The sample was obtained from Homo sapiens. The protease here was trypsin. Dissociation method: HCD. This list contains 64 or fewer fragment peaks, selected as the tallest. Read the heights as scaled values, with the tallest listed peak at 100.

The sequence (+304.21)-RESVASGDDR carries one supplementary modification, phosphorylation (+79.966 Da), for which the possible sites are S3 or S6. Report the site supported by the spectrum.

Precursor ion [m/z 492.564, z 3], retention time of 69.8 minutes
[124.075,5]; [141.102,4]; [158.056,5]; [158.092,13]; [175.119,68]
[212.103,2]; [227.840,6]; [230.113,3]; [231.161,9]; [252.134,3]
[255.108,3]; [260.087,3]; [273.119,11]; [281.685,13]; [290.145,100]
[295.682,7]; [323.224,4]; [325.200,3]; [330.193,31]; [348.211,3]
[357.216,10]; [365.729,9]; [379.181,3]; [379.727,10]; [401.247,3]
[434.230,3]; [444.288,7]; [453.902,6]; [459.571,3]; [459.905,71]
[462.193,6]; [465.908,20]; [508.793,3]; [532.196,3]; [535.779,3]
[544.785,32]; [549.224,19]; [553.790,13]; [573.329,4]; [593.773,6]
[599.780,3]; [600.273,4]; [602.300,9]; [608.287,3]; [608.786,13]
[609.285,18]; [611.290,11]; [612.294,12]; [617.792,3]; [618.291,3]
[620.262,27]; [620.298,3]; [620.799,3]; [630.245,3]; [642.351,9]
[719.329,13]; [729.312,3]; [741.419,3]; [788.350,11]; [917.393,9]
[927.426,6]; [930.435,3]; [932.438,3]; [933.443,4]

With the modification on S3 there is a fit to y5 at 549.224, y6 at 620.262 and y7 at 719.329; with it on S6 there is not. Result: site S3, (+304.21)-RES(+79.97)VASGDDR.

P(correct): 99%
Peak assignments: 290.145 is y2, 459.905 is prec-H3PO4^3+, 175.119 is y1, 544.785 is b8-H3PO4^2+, 330.193 is b3-H3PO4^2+, 620.262 is y6, 549.224 is y5, 719.329 is y7, 158.092 is y1-NH3, 273.119 is y2-NH3, 788.350 is y8-H3PO4, 379.727 is b4-H3PO4^2+, 602.300 is b9-H3PO4^2+, 231.161 is b1^2+, 917.393 is y9-H3PO4, 295.682 is b2^2+, 462.193 is y4, 593.773 is b8^2+, 573.329 is b2-NH3, 379.181 is b3^2+, 532.196 is y5-NH3, 260.087 is internal SGD